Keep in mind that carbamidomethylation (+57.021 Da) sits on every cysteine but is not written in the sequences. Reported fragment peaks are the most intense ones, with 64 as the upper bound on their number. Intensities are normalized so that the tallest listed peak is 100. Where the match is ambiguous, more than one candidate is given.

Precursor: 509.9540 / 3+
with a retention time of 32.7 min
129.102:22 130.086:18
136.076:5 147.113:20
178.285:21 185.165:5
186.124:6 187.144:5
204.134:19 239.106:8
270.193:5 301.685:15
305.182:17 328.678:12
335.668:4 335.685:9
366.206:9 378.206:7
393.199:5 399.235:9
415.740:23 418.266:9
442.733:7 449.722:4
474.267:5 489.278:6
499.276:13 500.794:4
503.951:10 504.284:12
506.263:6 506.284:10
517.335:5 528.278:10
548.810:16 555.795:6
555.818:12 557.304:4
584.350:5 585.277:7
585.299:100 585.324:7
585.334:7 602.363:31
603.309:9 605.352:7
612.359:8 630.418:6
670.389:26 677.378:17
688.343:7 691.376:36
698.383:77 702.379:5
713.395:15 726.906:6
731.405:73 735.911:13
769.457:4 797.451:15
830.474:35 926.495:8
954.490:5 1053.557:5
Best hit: RLEEGLVELRGEK
Match confidence: 0.99
Other possibilities: n/a
Bond coverage: 9 of 12 | Taxon: Escherichia coli | Precursor neutral mass: 1526.840 Da | Stretches of unproven order: R1-L2, R10-E12
Assigned peaks: 147.113 y1, 489.278 y4, 602.363 y5, 301.685 y5²⁺, 731.405 y6, 366.206 y6²⁺, 830.474 y7, 415.740 y7²⁺, 500.794 y9²⁺, 270.193 b2, 399.235 b3, 528.278 b4, 585.299 b5, 698.383 b6, 797.451 b7, 926.495 b8, 691.376 b12²⁺, 129.102 y1-H2O, 130.086 y1-NH3, 584.350 y5-H2O, 585.334 y5-NH3, 713.395 y6-H2O, 677.378 y12-H2O²⁺, 557.304 a5, 670.389 a6, 769.457 a7, 503.951 precursor-H2O³⁺, 504.284 precursor-NH3³⁺

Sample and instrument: The sample analysed here came from Escherichia coli. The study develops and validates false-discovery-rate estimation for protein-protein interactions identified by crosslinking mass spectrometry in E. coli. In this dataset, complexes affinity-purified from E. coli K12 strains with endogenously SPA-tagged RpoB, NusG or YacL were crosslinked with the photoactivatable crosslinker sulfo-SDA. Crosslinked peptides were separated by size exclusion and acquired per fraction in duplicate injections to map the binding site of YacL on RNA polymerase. Anti-FLAG pulldown with TEV elution; sulfo-SDA crosslinking (50-1000 µM) with UV stimulation at 365 nm; LysC/trypsin digestion; Superdex peptide SEC fractionation; nanoLC on 50 cm EASY-Spray C18; Orbitrap Fusion Lumos DDA with HCD; xiSEARCH. Enzyme: trypsin. Tandem mass spectra were obtained on Orbitrap Fusion Lumos.